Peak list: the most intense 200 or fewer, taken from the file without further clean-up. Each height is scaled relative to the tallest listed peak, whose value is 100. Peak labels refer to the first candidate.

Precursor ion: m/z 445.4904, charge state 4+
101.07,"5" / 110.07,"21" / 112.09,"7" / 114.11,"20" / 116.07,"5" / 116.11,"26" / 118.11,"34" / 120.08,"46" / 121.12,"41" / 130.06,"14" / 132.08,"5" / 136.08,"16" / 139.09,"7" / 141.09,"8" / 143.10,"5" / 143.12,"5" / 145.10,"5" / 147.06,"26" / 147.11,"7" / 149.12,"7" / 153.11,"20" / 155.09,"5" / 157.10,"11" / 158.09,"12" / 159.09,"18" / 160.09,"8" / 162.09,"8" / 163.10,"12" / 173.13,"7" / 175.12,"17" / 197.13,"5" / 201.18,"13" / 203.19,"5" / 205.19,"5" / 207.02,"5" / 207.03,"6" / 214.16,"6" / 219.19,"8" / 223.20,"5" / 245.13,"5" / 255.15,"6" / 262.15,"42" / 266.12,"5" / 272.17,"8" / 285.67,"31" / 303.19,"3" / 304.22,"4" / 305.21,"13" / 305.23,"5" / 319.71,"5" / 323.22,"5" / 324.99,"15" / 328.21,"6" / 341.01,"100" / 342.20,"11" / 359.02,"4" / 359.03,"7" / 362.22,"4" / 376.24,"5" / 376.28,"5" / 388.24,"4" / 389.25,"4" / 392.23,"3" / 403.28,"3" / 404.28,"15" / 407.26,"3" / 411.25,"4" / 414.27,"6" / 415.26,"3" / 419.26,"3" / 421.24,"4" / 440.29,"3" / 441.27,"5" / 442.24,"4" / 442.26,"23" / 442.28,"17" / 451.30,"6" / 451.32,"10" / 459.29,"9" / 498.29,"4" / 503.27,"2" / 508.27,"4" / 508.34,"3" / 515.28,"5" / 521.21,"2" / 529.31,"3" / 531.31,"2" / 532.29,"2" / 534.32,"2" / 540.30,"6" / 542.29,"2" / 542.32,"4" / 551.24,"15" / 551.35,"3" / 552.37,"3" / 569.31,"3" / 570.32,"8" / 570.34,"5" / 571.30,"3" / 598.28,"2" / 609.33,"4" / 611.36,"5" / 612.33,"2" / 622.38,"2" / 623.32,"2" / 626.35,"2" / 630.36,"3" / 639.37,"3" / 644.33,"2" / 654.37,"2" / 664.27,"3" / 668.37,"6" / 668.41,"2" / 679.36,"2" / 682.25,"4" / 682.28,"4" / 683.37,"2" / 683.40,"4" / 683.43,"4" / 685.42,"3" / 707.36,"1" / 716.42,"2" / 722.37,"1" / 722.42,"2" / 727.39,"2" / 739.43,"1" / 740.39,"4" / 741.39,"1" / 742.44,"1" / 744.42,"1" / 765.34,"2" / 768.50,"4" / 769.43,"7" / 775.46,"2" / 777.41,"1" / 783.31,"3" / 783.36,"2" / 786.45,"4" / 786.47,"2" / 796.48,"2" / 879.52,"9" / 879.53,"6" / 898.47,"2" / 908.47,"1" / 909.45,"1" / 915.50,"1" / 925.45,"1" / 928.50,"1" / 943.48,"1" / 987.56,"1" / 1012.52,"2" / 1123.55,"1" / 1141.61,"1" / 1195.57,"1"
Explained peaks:
y_1 +R 175.12
y_2 +S 262.15
y_5 +SSD 551.24
y_6 +M 682.28
b_1 +[iTRAQ8plex]-H 442.28
b_2 +Q 570.34
b_2++ 285.67
b_3 +L 683.40
b_3++ 342.20
b_4 +I 796.48
y_1-NH3 158.09
y_6-H2O 664.27
b_5-H2O 879.53
a_1 414.27
a_2 542.32
a_4 768.50
imm. Q 101.07
imm. H 110.07
imm. R-NH3 112.09
tag reporter 114.11
tag reporter 116.11
tag reporter 118.11
tag reporter 121.12
Proposed sequence: [iTRAQ8plex]-HQLITVTMSSDSR - 95%
Molecular formula: C67[13C]7H127N22[15N]O25S; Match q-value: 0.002; Protein: Dihydrolipoamide acetyltransferase component of pyruvate dehydrogenase complex (PDHX, A0ABI7YLK9); Protein positions: 520-532; Order not shown by the fragments: T5-T7, S9-D11

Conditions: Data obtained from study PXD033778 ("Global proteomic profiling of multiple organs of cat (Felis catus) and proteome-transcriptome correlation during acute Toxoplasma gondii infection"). Sample: Felis catus. Sample conditions: time: 7 days post-infection. The enzyme used for digestion was trypsin. Acquired on TripleTOF 5600.